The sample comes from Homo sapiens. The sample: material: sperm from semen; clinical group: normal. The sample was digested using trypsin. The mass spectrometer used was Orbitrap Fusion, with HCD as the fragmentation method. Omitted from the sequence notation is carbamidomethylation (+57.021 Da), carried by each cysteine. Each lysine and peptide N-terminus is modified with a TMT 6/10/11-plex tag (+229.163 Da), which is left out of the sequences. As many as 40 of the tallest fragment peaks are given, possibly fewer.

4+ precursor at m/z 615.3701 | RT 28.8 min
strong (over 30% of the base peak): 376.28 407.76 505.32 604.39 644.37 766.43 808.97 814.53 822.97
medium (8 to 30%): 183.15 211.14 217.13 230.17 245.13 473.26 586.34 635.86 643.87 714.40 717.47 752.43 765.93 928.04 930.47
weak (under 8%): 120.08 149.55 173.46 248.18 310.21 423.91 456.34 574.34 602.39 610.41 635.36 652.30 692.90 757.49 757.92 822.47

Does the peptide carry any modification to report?
No, none.

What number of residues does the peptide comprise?
Number of residues: 15.

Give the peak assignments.
y1 at 376.28 | y2 at 505.32 | y3 at 604.39 | y4 at 717.47 | y5 at 814.53 | y5++ at 407.76 | b2 at 473.26 | b3 at 586.34 | b4 at 714.40 | b6 at 930.47 | b7++ at 644.37 | b8++ at 692.90 | b9++ at 766.43 | b10++ at 822.97 | b12++ at 928.04 | b7-H2O++ at 635.36 | b7-NH3++ at 635.86 | b9-NH3++ at 757.92 | internal IP-CO at 183.15 | internal IP at 211.14 | internal PF-CO at 217.13 | internal PF at 245.13 | internal PLV at 310.21 | internal TDK at 574.34 | internal KPF at 602.39 | imm(F) at 120.08 | intact tag at 230.17

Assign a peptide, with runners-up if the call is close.
* NELQTDKPFIPLVEK, probability 99%

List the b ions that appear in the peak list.
b2, b3, b4, b6, b7, b8, b9, b10 and b12.

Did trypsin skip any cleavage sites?
No site was missed.